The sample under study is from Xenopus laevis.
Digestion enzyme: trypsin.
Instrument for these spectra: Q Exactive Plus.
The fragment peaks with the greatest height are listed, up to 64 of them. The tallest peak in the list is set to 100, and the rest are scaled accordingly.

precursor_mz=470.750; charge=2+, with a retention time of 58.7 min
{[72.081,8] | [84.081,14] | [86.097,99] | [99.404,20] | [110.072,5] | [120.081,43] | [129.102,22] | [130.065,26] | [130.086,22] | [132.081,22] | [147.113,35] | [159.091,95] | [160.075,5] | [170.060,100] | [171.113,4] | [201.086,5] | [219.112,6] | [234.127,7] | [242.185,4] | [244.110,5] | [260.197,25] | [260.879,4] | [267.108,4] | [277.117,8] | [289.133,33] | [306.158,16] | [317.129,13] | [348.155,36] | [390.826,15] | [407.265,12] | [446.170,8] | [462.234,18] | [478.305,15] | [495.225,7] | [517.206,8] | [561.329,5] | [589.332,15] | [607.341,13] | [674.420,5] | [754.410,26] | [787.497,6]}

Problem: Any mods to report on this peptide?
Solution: No, there is none to report.

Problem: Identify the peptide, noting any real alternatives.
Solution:
  WFEAFIK (99%)

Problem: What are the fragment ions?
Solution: y1 147.11; y2 260.20; y3 407.27; y4 478.31; y5 607.34; y6 754.41; y1-H2O 129.10; y1-NH3 130.09; y2-H2O 242.19; y5-H2O 589.33; a2 306.16; parent-NH3^2 462.23; int(EA) 201.09; int(AF) 219.11; int(FE) 277.12; int(FEA) 348.16; int(FEAF) 495.23; imm(K-NH3) 84.08; imm(L/I) 86.10; imm(F) 120.08; imm(W) 159.09